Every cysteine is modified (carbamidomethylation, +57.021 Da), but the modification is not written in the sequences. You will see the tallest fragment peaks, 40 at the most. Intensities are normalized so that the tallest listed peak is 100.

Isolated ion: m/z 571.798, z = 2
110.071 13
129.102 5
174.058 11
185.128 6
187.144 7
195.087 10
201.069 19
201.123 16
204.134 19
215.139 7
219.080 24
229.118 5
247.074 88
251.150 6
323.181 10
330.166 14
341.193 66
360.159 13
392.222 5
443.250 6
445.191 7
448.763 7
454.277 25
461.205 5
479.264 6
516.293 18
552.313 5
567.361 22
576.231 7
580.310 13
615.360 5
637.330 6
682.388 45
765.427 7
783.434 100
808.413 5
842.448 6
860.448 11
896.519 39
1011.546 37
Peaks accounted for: 204.134 y2 +GK; 341.193 y3 +H; 454.277 y4 +I; 567.361 y5 +I; 682.388 y6 +D; 783.434 y7 +T; 392.222 y7²⁺; 896.519 y8 +I; 448.763 y8²⁺; 1011.546 y9 +D; 247.074 b2 +MD; 360.159 b3 +I; 461.205 b4 +T; 576.231 b5 +D; 129.102 y1-H2O; 323.181 y3-H2O; 765.427 y7-H2O; 219.080 a2; 187.144 int. IT-CO; 195.087 int. HG; 201.123 int. DI-CO; 215.139 int. IT; 229.118 int. DI; 251.150 int. IH; 330.166 int. DIT; 443.250 int. ITDI; 445.191 int. DITD; 479.264 int. DIIH; 110.071 imm(H)
Best candidate: MDITDIIHGK (99%)
Bonds covered: 8 of 9; From protein: Dedicator of cytokinesis protein 5 (DOCK5, Q9H7D0); Location: 327-336; Organism: Homo sapiens

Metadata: The material is from Homo sapiens. Peptide fragmentation: HCD.